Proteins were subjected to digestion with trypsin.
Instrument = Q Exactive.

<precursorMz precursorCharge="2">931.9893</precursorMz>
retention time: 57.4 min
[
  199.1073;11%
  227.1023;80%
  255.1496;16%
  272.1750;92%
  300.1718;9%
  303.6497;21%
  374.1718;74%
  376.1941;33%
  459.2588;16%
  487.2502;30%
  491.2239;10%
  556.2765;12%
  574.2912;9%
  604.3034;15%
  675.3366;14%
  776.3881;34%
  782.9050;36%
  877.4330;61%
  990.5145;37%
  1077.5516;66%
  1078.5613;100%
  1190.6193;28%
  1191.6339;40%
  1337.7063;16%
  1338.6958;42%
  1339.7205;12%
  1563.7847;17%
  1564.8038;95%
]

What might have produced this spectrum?
WIPEFLSLTTALDNSR
Estimated confidence: 0.99

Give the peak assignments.
y3 376.1941
y4 491.2239
y5 604.3034
y6 675.3366
y7 776.3881
y8 877.4330
y9 990.5145
y10 1077.5516
y11 1190.6193
y12 1337.7063
y14 1563.7847
b2 300.1718
y9-NH3 2+ 487.2502
a2 272.1750
int(PE-CO) 199.1073
int(PE) 227.1023
int(PEF) 374.1718